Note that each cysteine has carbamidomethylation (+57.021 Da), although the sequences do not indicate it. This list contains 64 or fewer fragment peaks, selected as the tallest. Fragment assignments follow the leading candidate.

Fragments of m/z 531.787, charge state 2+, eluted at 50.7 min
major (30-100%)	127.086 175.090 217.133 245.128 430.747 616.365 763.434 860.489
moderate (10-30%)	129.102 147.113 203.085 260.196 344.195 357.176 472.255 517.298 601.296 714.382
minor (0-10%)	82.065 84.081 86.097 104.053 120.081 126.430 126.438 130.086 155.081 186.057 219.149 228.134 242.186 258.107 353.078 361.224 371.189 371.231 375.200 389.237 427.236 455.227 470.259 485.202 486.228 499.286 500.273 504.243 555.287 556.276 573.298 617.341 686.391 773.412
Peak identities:
y1 +K 147.11
y2 +L 260.20
y3 +E 389.24
y4 +Q 517.30
y5 +V 616.37
y6 +F 763.43
y7 +P 860.49
y7++ 430.75
b2 +AM 203.09
y1-H2O 129.10
y1-NH3 130.09
y2-H2O 242.19
y3-H2O 371.23
y4-H2O 499.29
y4-NH3 500.27
a2 175.09
int PF-CO 217.13
int VQ 228.13
int PF 245.13
int QE 258.11
int PFV 344.20
int VQE 357.18
int FVQ 375.20
int VQEL 470.26
int PFVQ 472.26
int FVQE 504.24
int PFVQE 601.30
int PFVQEL 714.38
imm(K-NH3) 84.08
imm(L/I) 86.10
imm(M) 104.05
imm(F) 120.08
Likeliest peptide: AMPFVQELK
Assignment confidence: confident, 99%
Mods: none; Share of listed intensity explained: 83%; Bond coverage: 7 of 8; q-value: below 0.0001; Protein match: leucine--tRNA ligase (SMACR_08166, A0A8S8ZKG9); Protein positions: 1032-1040; Taxon: Sordaria macrospora; Order not shown by the fragments: A1-M2

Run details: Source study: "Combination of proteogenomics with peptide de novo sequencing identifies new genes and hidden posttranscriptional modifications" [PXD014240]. The sample was prepared from Sordaria macrospora. Experimental condition: strain: R19027 (wild type); genotype: wild type; genome: PRJNA391581; material: mycelium; time: 7 days; medium: BMM liquid medium; method: trypsin digestion, pH 8. The peptides come from proteins digested with trypsin.